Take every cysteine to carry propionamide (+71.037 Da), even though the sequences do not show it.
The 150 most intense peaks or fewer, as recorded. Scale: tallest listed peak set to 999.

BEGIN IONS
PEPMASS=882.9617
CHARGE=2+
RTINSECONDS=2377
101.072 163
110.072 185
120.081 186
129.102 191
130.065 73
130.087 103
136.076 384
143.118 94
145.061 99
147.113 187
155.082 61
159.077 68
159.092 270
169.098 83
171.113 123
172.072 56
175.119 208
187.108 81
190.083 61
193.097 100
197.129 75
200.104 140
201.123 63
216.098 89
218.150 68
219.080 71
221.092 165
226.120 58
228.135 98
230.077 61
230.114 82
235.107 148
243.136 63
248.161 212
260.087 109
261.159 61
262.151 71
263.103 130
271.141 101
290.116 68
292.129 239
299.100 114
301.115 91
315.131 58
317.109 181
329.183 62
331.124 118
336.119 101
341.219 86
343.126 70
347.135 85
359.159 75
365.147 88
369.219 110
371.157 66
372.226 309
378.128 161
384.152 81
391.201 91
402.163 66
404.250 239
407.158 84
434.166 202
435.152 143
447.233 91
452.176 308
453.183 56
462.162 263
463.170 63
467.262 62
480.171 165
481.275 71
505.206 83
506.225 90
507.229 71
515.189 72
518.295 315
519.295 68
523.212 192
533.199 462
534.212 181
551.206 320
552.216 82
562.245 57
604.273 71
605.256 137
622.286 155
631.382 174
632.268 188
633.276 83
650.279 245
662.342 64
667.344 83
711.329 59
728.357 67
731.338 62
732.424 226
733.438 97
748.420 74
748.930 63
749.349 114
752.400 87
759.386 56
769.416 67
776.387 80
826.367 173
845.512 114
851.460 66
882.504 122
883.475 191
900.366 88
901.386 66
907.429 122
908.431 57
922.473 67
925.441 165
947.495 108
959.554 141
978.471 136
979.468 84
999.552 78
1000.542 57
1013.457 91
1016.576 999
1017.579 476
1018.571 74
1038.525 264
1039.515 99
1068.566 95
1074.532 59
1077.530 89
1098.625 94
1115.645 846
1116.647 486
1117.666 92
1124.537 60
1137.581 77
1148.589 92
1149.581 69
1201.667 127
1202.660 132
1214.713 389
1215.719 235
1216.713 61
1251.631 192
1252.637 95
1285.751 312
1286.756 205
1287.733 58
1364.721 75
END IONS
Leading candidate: SGDGYAVVGNLTLNGVTK
Confidence: 0.99
Molecular formula: C76H125N21O27 | Calculated mass: 1763.9054 Da | Precursor error: +2.0 ppm | Backbone bonds with an ion: 15 of 17 | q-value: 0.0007 | Observed mass: 1763.909 Da
Peak annotations: 129.102 y1-H2O, 130.087 y1-NH3, 136.076 Imm-Y, 143.118 int. AV-CO, 145.061 b2, 147.113 y1, 171.113 int. AV, 172.072 int. GN, 193.097 int. GY-CO, 201.123 int. VT, 221.092 int. GY, 228.135 int. NL, 230.077 int. GDG, 235.107 int. YA, 248.161 y2, 260.087 b3, 271.141 int. VGN, 292.129 int. GYA, 299.100 b4-H2O, 317.109 b4, 329.183 int. NLT, 336.119 int. DGY, 391.201 int. GYAV, 404.250 y4, 407.158 int. DGYA, 452.176 a5, 453.183 a5 M+1, 462.162 b5-H2O, 480.171 b5, 518.295 y5, 519.295 y5 M+1, 523.212 a6, 533.199 b6-H2O, 551.206 b6, 622.286 a7, 631.382 y6, 632.268 b7-H2O, 633.276 b7-H2O M+1, 650.279 b7, 731.338 b8-H2O, 732.424 y7, 749.349 b8, 845.512 y8, 959.554 y9, 999.552 y10-NH3, 1016.576 y10, 1017.579 y10 M+1, 1098.625 y11-NH3, 1115.645 y11, 1116.647 y11 M+1, 1214.713 y12, 1215.719 y12 M+1, 1216.713 y12 M+2, 1285.751 y13, 1286.756 y13 M+1

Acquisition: Digestion was done with trypsin. Measurements were performed with Q Exactive as the instrument.